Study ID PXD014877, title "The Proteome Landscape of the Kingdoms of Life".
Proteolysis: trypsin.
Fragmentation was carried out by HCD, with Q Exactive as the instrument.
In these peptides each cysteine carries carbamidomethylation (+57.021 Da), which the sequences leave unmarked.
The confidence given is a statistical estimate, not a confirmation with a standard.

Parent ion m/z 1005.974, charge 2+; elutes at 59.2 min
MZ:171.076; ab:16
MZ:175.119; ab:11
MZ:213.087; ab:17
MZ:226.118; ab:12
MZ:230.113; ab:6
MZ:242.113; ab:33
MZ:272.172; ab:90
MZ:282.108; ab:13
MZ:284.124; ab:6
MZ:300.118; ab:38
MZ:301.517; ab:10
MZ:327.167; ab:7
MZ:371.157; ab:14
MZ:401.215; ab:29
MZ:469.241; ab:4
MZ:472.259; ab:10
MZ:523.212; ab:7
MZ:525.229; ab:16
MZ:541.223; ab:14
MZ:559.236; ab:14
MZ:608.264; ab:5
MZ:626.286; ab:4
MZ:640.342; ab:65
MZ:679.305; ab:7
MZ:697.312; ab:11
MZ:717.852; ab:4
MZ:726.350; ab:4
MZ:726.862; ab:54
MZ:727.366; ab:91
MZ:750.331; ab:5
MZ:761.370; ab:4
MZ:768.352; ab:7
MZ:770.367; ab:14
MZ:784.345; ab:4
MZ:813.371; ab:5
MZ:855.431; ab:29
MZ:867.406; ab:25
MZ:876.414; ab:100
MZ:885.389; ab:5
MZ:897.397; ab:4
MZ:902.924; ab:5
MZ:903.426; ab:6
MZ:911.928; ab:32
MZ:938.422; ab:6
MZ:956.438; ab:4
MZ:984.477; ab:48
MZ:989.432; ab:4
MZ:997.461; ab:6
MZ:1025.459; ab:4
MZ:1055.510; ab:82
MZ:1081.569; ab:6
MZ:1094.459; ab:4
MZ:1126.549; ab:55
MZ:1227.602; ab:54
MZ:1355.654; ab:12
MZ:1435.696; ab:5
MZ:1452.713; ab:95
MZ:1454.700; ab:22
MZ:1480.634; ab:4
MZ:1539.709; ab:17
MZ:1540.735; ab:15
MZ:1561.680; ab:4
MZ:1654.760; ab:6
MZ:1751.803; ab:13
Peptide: STAPDSPQTAAEQSPAAEPR
Posterior probability: 0.99
PTMs: none; Molecular formula: C82H131N25O34; Calculated monoisotopic mass: 2009.9290 Da; Intensity explained: 90%; Backbone bonds with an ion: 17 of 19; Taxon: Gallus gallus; Stretches of unproven order: S1-T2, P15-A16
What each peak is: y17(2+) = 876.41, y14 = 1452.71, y7 = 727.37, y2 = 272.17, y10 = 1055.51, y6 = 640.34, y11 = 1126.55, y14(2+) = 726.86, y12 = 1227.60, y9 = 984.48, internal PDS = 300.12, b3-18 = 242.11, y18(2+) = 911.93, y8 = 855.43, y3 = 401.22, y17-18(2+) = 867.41, b16 = 1539.71, internal PD = 213.09, internal PDSPQ = 525.23, b2-18 = 171.08, internal APDS = 371.16, b6 = 559.24, y15(2+) = 770.37, b6-18 = 541.22, internal PDS-18 = 282.11, y17 = 1751.80, y13 = 1355.65, internal PQ = 226.12, y1 = 175.12, y4 = 472.26, internal PQT = 327.17, internal APD = 284.12, y16 = 1654.76, y18-17(2+) = 903.43, b10-18 = 938.42, internal QT = 230.11, precursor-17(2+) = 997.46, y14-17 = 1435.70, y18-18(2+) = 902.92, b9 = 885.39, y15-18(2+) = 761.37, y14-18(2+) = 717.85, b10 = 956.44, b8 = 784.35, internal PQTAA = 469.24